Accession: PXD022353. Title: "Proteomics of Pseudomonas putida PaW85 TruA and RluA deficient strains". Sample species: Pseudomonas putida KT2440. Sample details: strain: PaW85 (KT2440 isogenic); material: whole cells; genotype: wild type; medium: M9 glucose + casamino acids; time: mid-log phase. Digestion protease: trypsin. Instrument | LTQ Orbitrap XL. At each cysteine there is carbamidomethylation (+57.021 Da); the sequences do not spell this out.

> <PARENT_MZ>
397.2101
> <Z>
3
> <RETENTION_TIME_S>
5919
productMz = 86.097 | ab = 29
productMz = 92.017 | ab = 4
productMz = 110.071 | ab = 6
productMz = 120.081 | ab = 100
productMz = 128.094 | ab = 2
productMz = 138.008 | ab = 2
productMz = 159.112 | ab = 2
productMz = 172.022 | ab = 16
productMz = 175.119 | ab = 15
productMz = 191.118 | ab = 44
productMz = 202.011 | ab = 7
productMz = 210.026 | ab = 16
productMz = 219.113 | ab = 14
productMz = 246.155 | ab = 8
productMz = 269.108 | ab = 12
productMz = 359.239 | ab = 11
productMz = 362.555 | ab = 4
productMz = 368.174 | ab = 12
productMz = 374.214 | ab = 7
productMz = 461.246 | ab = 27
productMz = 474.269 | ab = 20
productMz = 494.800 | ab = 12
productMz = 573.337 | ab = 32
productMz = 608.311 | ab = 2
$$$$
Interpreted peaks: 175.12 y1, 246.16 y2, 374.21 y3, 461.25 y4, 608.31 y5, 269.11 b2, 368.17 b3, 86.10 immonium L/I, 110.07 immonium H, 120.08 immonium F
Candidate: MHVLTFSQAR
P(correct): 99%
Mods: none
Molecular formula: C52H84N16O14S
Cleavages seen: 7 of 9
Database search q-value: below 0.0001
Organism: Pseudomonas putida